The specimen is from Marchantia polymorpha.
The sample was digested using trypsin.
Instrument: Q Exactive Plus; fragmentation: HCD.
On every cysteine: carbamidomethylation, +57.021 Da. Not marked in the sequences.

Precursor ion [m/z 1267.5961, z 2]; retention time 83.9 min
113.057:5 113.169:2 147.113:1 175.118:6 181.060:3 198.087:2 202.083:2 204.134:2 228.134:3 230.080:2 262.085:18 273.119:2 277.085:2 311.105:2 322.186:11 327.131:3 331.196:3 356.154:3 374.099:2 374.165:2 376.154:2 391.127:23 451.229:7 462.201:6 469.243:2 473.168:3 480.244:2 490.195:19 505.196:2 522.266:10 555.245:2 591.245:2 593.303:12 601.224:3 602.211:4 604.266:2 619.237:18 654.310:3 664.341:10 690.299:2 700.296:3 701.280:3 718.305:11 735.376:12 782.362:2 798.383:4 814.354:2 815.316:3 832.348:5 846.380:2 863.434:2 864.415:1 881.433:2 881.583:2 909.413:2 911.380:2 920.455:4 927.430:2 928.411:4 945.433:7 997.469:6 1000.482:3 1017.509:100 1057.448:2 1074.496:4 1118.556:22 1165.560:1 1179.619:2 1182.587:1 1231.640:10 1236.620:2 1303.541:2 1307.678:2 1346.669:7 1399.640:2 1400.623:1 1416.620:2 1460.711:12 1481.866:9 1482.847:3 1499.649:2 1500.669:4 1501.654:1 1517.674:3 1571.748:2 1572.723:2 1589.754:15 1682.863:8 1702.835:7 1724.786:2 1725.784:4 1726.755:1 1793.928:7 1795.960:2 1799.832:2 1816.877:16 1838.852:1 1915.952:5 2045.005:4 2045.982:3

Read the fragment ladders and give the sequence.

The precursor ion (m/z 1267.5961, charge 2+) has a neutral mass of 2533.178 Da.

For the y series, read from the C-terminus and start from water plus a proton (19.018):
y1 175.118: +156.100 = R
y2 322.186: +147.068 = F
y3 451.229: +129.043 = E
y4 522.266: +71.037 = A
y5 593.303: +71.037 = A
y6 664.341: +71.038 = A
y7 735.376: +71.035 = A
y8 863.434: +128.058 = Q
y9 920.455: +57.021 = G
y10 1017.509: +97.054 = P
y11 1118.556: +101.047 = T
y12 1231.640: +113.084 = L/I
y13 1346.669: +115.029 = D
y14 1460.711: +114.042 = N
y15 1589.754: +129.043 = E
y16 1702.835: +113.081 = L/I
y17 1816.877: +114.042 = N
y18 1915.952: +99.075 = V
y19 2045.005: +129.053 = E
Gap between the last y ion and the whole peptide (MH+): 489.18 = a gap of unknown composition

Take a proton (1.007) as the start and read the b series from the N-terminus:
b2 262.085: +261.078 = a mass that would fit C(+57.02) + T, or M(+15.99) + N
b3 391.127: +129.042 = E
b4 490.195: +99.068 = V
b5 619.237: +129.042 = E
b6 718.305: +99.068 = V
b7 832.348: +114.043 = N
b8 945.433: +113.085 = L/I
b? 1303.541: +358.108 = a gap of unknown composition
b? 1416.620: +113.079 = L/I
b? 1517.674: +101.054 = T

These steps get as far as [261.078 Da]EVEVNLENDLTPGQAAAAEFR, leaving the gaps open. Each L may be isoleucine.

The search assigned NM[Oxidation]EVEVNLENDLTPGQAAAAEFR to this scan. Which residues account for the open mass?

- NM[Oxidation]: calculated 261.078, observed 261.078
Calculated mass 2533.175 Da; observed 2533.178 Da.

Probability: 0.99
Identified fragments:
- y1, 175.12
- y2, 322.19
- y3, 451.23
- y4, 522.27
- y5, 593.30
- y6, 664.34
- y7, 735.38
- y8, 863.43
- y9, 920.46
- y10, 1017.51
- y11, 1118.56
- y12, 1231.64
- y13, 1346.67
- y14, 1460.71
- y15, 1589.75
- y16, 1702.84
- y17, 1816.88
- y18, 1915.95
- y19, 2045.01
- b2, 262.09
- b3, 391.13
- b4, 490.20
- b5, 619.24
- b6, 718.31
- b7, 832.35
- b8, 945.43
- b11, 1303.54
- b12, 1416.62
- b13, 1517.67
- y10-17, 1000.48
- y15-18, 1571.75
- y15-17, 1572.72
- b2-64, 198.09
- b3-64, 327.13
- b3-17, 374.10
- b4-17, 473.17
- b5-18, 601.22
- b5-17, 602.21
- b6-64, 654.31
- b6-18, 700.30
- b6-17, 701.28
- b7-17, 815.32
- b8-64, 881.43
- b8-18, 927.43
- b8-17, 928.41
- b9-17, 1057.45
- a4, 462.20
- a5, 591.25
- int. NL, 228.13
- int. M[Oxidation]E, 277.09
- int. M[Oxidation]EV, 376.15
- int. M[Oxidation]EVE, 505.20